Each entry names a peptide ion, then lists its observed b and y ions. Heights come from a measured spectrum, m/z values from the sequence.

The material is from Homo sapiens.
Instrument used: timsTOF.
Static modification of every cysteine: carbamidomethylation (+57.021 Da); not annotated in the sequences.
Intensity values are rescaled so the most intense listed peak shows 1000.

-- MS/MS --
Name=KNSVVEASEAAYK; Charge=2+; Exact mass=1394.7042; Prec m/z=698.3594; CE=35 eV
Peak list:
* 310.176: 243 (y2)
* 330.177: 441 (b3)
* 381.213: 169 (y3)
* 429.246: 397 (b4)
* 452.250: 1000 (y4)
* 528.314: 974 (b5)
* 581.293: 338 (y5)
* 657.357: 309 (b6)
* 668.325: 316 (y6)
* 739.362: 673 (y7)
* 815.426: 180 (b8)
* 868.405: 416 (y8)
* 944.468: 294 (b9)
* 967.473: 743 (y9)
* 1015.505: 276 (b10)
* 1066.542: 169 (y10)
* 1086.543: 261 (b11)
* 1153.573: 478 (y11)
* 1249.606: 320 (b12)
* 1267.616: 254 (y12)

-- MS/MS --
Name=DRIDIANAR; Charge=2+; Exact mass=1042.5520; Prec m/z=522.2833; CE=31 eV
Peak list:
* 246.156: 696 (y2)
* 360.199: 845 (y3)
* 385.219: 895 (b3)
* 431.236: 1000 (y4)
* 500.246: 739 (b4)
* 544.320: 323 (y5)
* 613.330: 404 (b5)
* 659.347: 553 (y6)
* 684.367: 441 (b6)
* 772.431: 199 (y7)
* 798.410: 348 (b7)
* 869.448: 428 (b8)

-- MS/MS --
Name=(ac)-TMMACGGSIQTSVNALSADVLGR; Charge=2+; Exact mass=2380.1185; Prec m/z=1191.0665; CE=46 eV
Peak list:
* 232.140: 577 (y2)
* 275.106: 429 (b2)
* 345.224: 645 (y3)
* 406.146: 490 (b3)
* 444.293: 618 (y4)
* 477.184: 691 (b4)
* 559.320: 403 (y5)
* 630.357: 436 (y6)
* 637.214: 436 (b5)
* 694.236: 255 (b6)
* 717.389: 510 (y7)
* 751.257: 1000 (b7)
* 830.473: 503 (y8)
* 838.289: 678 (b8)
* 951.373: 543 (b9)
* 1015.553: 362 (y10)
* 1079.432: 429 (b10)
* 1114.621: 335 (y11)
* 1180.479: 517 (b11)
* 1201.654: 221 (y12)
* 1267.512: 530 (b12)
* 1302.701: 523 (y13)
* 1430.760: 503 (y14)
* 1551.660: 315 (b15)
* 1687.897: 356 (y17)

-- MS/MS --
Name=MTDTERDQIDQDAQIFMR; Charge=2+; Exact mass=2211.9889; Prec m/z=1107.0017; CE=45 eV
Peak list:
* 566.312: 301 (y4)
* 1008.493: 476 (y8)
* 1090.483: 835 (b9)
* 1123.520: 369 (y9)
* 1205.510: 311 (b10)
* 1448.596: 1000 (b12)

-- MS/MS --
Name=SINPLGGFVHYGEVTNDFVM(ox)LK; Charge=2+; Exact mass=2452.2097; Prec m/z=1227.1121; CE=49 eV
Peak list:
* 582.325: 390 (b6)
* 653.369: 620 (y5)
* 983.487: 580 (y8)
* 1022.542: 1000 (b10)
* 1185.605: 790 (b11)
* 1268.619: 470 (y11)

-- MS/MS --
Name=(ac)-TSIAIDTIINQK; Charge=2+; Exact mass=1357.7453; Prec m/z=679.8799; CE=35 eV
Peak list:
* 231.098: 605 (b2)
* 344.182: 650 (b3)
* 389.214: 414 (y3)
* 415.219: 414 (b4)
* 502.298: 1000 (y4)
* 528.303: 338 (b5)
* 615.382: 236 (y5)
* 716.430: 344 (y6)
* 831.457: 828 (y7)
* 857.461: 395 (b8)
* 944.541: 860 (y8)
* 1015.578: 911 (y9)
* 1128.662: 420 (y10)
* 1212.647: 484 (b11)

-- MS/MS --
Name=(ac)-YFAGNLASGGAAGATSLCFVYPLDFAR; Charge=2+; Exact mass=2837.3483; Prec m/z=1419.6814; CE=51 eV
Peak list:
* 353.150: 302 (b2)
* 508.251: 277 (y4)
* 595.251: 374 (b5)
* 621.336: 333 (y5)
* 708.335: 220 (b6)
* 718.388: 1000 (y6)
* 779.372: 308 (b7)
* 866.404: 297 (b8)
* 881.452: 410 (y7)
* 980.447: 215 (b10)
* 980.520: 169 (y8)
* 1051.484: 277 (b11)
* 1122.521: 502 (b12)
* 1179.543: 231 (b13)
* 1287.619: 328 (y10)
* 1351.628: 313 (b15)

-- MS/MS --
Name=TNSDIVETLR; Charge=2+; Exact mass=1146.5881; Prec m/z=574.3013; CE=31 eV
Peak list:
* 216.098: 285 (b2)
* 288.203: 74 (y2)
* 303.130: 82 (b3)
* 389.251: 408 (y3)
* 418.157: 315 (b4)
* 518.293: 309 (y4)
* 531.241: 84 (b5)
* 617.362: 1000 (y5)
* 630.309: 217 (b6)
* 730.446: 282 (y6)
* 845.473: 215 (y7)
* 932.505: 237 (y8)
* 1046.548: 57 (y9)

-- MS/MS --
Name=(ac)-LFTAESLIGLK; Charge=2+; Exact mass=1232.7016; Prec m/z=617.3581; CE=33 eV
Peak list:
* 260.197: 307 (y2)
* 303.170: 545 (b2)
* 317.218: 898 (y3)
* 404.218: 989 (b3)
* 430.302: 881 (y4)
* 475.255: 244 (b4)
* 543.386: 392 (y5)
* 604.298: 562 (b5)
* 630.419: 142 (y6)
* 691.330: 438 (b6)
* 759.461: 426 (y7)
* 804.414: 239 (b7)
* 830.498: 1000 (y8)
* 931.546: 869 (y9)
* 1078.614: 517 (y10)

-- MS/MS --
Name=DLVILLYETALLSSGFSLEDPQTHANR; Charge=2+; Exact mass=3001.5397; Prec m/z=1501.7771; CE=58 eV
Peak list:
* 360.199: 804 (y3)
* 554.355: 439 (b5)
* 667.439: 655 (b6)
* 823.417: 1000 (y7)
* 830.502: 709 (b7)
* 1444.830: 385 (b13)

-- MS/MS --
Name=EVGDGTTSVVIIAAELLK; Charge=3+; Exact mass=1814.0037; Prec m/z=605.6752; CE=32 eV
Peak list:
* 260.197: 273 (y2)
* 286.140: 385 (b3)
* 322.703: 1000 (y6 2+)
* 559.236: 433 (b6)
* 573.361: 562 (y5)
* 644.398: 572 (y6)
* 747.316: 289 (b8)
* 757.482: 449 (y7)
* 846.384: 241 (b9)
* 870.566: 182 (y8)
* 945.452: 294 (b10)
* 969.634: 219 (y9)
* 1058.536: 273 (b11)

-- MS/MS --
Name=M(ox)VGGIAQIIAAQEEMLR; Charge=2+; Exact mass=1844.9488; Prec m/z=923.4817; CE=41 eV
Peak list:
* 247.111: 392 (b2)
* 288.203: 456 (y2)
* 304.133: 520 (b3)
* 361.154: 528 (b4)
* 419.243: 376 (y3)
* 474.238: 552 (b5)
* 545.275: 1000 (b6)
* 548.286: 108 (y4)
* 673.334: 260 (b7)
* 677.329: 452 (y5)
* 786.418: 644 (b8)
* 805.387: 200 (y6)
* 876.424: 452 (y7)
* 899.502: 720 (b9)
* 947.461: 280 (y8)
* 970.539: 244 (b10)
* 1041.576: 300 (b11)
* 1060.546: 304 (y9)
* 1169.635: 140 (b12)
* 1173.630: 232 (y10)
* 1301.688: 368 (y11)
* 1372.725: 140 (y12)
* 1485.809: 176 (y13)